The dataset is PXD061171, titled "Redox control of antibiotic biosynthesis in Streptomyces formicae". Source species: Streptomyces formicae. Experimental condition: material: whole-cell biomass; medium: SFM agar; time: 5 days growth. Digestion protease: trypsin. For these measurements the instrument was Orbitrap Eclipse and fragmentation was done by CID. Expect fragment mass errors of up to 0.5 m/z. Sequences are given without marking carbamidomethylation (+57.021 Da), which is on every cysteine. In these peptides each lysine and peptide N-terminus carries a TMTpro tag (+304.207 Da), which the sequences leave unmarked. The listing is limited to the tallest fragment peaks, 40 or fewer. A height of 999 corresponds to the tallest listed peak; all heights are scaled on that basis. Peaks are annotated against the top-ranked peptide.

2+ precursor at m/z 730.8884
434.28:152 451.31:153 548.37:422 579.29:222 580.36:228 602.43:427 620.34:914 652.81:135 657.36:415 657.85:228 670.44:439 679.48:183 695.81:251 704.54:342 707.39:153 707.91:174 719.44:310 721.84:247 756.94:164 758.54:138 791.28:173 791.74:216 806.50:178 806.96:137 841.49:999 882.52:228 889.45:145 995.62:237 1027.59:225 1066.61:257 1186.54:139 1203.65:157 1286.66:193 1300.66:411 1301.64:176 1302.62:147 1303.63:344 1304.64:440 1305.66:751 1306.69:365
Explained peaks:
ion	m/z
b1	434.28
b3-H2O	602.43
b3	620.34
precursor-H2O(2+)	721.84
b5-H2O	758.54
y7	841.49
b6	889.45
y9	1027.59
b9	1286.66
Plausible peptides:
- EADGVLSFYR	very likely
PTMs: only the fixed ones
Formula: C60[13C]7H102N14[15N]2O20
Calculated mass: 1459.7632 Da
Share of listed intensity explained: 30%
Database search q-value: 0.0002
Precursor neutral mass: 1459.762 Da
Order taken from the database: A2-D3, G4-L6, S7-Y9